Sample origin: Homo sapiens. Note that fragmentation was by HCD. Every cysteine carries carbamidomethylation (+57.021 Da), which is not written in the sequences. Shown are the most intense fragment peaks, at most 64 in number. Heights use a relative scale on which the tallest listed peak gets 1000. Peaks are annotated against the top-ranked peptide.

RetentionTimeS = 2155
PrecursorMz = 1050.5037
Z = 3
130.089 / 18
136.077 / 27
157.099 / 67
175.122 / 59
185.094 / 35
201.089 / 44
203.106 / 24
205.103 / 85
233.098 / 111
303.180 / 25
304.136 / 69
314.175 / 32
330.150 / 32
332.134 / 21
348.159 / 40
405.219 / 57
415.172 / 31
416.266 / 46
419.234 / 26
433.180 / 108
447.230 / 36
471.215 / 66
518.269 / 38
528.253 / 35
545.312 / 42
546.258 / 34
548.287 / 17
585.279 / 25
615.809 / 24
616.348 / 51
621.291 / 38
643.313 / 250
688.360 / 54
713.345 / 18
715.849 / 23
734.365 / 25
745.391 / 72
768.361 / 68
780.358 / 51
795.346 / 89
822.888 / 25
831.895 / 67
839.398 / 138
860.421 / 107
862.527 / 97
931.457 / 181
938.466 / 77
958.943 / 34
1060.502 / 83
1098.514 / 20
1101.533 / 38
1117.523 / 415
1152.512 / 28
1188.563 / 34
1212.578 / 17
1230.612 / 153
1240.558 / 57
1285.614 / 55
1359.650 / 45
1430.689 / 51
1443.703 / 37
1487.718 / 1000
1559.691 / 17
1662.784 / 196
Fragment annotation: 175.122: y1 +R; 621.291: y5; 768.361: y6 +F; 839.398: y7 +A; 938.466: y8 +V; 1101.533: y9 +Y; 1188.563: y10 +S; 1285.614: y11 +P; 643.313: y11^2; 1487.718: y13 +TT; 330.150: internal PSY-H2O; 348.159: internal PSY; 419.234: internal VAFT; 447.230: internal PSYV; 518.269: internal PSYVA; 136.077: immonium Y
Best match: (-17.03)-QQGRVEILANDQGNRTTPSYVAFTDTER
Probability: 90%
Lower-ranked matches: none close
Modified residues: cyclisation to pyroglutamate on the N-terminus
Molecular formula: C133H209N41O48
Monoisotopic mass: 3148.5174 Da
Precursor mass error: -8.9 ppm
Backbone bonds with an ion: 9 of 27
Neutral mass: 3148.489 Da
Residues whose order the peaks leave open: Q1-R15, T24-E27